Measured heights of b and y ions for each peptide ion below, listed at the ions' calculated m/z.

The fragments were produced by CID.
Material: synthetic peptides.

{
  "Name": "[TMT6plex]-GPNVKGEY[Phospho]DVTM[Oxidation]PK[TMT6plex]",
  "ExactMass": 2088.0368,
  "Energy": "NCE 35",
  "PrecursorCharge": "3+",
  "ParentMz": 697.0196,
  "masses": [310.686, 361.209, 363.229, 376.276, 410.744, 456.261, 468.257, 473.328, 498.287, 577.776, 589.772, 597.356, 620.364, 635.289, 654.293, 682.804, 684.824, 721.412, 725.451, 735.347, 746.851, 782.472, 796.386, 808.865, 820.480, 853.407, 857.391, 901.933, 911.515, 935.507, 1154.544, 1178.537, 1269.571, 1364.601, 1368.640],
  "heights": [2, 4, 2, 20, 1, 3, 1, 100, 2, 5, 7, 5, 20, 18, 11, 17, 31, 27, 10, 13, 3, 4, 1, 39, 10, 2, 4, 5, 6, 8, 1, 2, 2, 1, 3],
  "ann": ["y3^2+", "y4^2+", "b5^2+", "y1", "y5^2+", "b7^2+", "y6^2+", "y2", "b3", "b8^2+", "y7^2+", "b4", "y3", "b9^2+", "y8^2+", "y9^2+", "b10^2+", "y4", "b5", "b11^2+", "y10^2+", "b6", "y11^2+", "b12^2+", "y5", "y12^2+", "b13^2+", "y13^2+", "b7", "y6", "b8", "y7", "b9", "y9", "b10"]
}

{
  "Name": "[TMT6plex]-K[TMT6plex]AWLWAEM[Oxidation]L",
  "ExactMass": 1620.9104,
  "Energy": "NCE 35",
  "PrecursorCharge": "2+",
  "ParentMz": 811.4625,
  "masses": [279.137, 408.180, 479.217, 572.358, 587.428, 607.876, 658.465, 665.296, 672.397, 745.915, 778.380, 844.545, 957.629, 1143.708, 1214.745, 1343.788],
  "heights": [3, 2, 15, 28, 6, 30, 13, 7, 100, 55, 3, 10, 24, 13, 10, 7],
  "ann": ["y2", "y3", "y4", "b5^2+", "b1", "b6^2+", "b2", "y5", "b7^2+", "b8^2+", "y6", "b3", "b4", "b5", "b6", "b7"]
}

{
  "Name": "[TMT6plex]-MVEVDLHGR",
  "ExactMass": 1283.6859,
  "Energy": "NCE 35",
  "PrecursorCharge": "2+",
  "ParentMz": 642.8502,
  "masses": [232.140, 361.211, 369.199, 460.279, 462.749, 482.283, 527.284, 555.794, 589.322, 597.310, 688.390, 696.379, 803.417, 825.421, 916.501, 924.490, 1053.560, 1110.582],
  "heights": [2, 11, 3, 7, 1, 98, 6, 6, 16, 5, 5, 9, 100, 8, 11, 12, 2, 4],
  "ann": ["y2", "b1", "y3", "b2", "y8^2+", "y4", "b7^2+", "b8^2+", "b3", "y5", "b4", "y6", "b5", "y7", "b6", "y8", "b7", "b8"]
}

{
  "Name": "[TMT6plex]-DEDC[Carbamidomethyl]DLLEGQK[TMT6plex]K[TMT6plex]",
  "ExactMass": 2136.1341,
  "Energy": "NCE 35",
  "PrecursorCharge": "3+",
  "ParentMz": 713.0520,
  "masses": [345.197, 367.270, 376.276, 431.300, 459.810, 474.240, 524.332, 580.874, 589.267, 637.416, 694.929, 733.534, 749.297, 774.945, 832.458, 861.592, 864.324, 881.440, 896.979, 918.614, 977.408, 1047.656, 1090.492, 1160.740, 1219.535, 1273.824, 1276.557, 1404.615],
  "heights": [8, 2, 8, 4, 46, 7, 15, 12, 43, 100, 6, 6, 2, 66, 16, 2, 57, 15, 22, 14, 13, 9, 8, 2, 14, 1, 1, 1],
  "ann": ["b1", "y2^2+", "y1", "y3^2+", "y4^2+", "b2", "y5^2+", "y6^2+", "b3", "y7^2+", "y8^2+", "y2", "b4", "y9^2+", "y10^2+", "y3", "b5", "b11^2+", "y11^2+", "y4", "b6", "y5", "b7", "y6", "b8", "y7", "b9", "b10"]
}

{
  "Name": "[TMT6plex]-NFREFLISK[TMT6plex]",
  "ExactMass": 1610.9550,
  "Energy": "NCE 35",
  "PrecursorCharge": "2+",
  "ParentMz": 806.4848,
  "masses": [344.213, 376.276, 462.250, 463.308, 491.282, 518.792, 561.348, 575.335, 576.392, 618.851, 634.882, 647.383, 689.476, 776.425, 836.544, 923.494, 965.587, 1036.578, 1121.688, 1149.662, 1236.694, 1268.756],
  "heights": [16, 41, 6, 97, 12, 41, 9, 6, 41, 9, 25, 28, 28, 100, 53, 12, 47, 25, 25, 56, 25, 6],
  "ann": ["b1", "y1", "b5^2+", "y2", "b2", "b6^2+", "y7^2+", "b7^2+", "y3", "b8^2+", "y8^2+", "b3", "y4", "b4", "y5", "b5", "y6", "b6", "y7", "b7", "b8", "y8"]
}